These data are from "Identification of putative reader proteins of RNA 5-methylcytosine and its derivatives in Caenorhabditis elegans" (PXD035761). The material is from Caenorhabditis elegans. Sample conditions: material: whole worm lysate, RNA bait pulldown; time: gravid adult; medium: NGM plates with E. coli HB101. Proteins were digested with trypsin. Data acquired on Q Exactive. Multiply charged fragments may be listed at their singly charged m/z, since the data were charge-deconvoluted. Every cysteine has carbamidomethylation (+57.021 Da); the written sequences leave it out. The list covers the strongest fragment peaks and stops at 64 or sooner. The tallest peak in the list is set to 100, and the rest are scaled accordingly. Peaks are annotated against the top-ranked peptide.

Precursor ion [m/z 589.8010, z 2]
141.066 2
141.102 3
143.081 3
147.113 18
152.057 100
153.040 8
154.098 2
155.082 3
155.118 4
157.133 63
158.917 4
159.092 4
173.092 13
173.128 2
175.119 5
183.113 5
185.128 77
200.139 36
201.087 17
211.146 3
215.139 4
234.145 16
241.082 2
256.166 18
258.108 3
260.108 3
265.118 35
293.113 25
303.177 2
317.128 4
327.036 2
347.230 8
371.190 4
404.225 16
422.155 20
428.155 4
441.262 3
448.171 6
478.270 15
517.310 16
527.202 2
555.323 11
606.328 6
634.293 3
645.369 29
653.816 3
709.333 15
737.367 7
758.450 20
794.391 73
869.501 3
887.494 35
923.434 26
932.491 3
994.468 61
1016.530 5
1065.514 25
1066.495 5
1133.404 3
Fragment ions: y1 = 147.113; y2 = 234.145; y3 = 347.230; y4 = 478.270; y5 = 606.328; y6 = 737.367; y7 = 794.391; y8 = 923.434; y9 = 994.468; y10 = 1065.514; b2 = 185.128; b3 = 256.166; a2 = 157.133; int AA = 143.081; int AE-CO = 173.092; int AE = 201.087; int AEG = 258.108; int MQ = 260.108; int GMQ = 317.128; int GMQM = 448.171
Candidate peptides:
1) LAAEGMQMISK 0.99
Modifications: none
Calculated mass: 1177.5835 Da
Mass error: +3.3 ppm
Bonds covered: 10 of 10
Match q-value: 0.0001
From protein: Acyl-CoA dehydrogenase family member 11 (acds-10, O01590)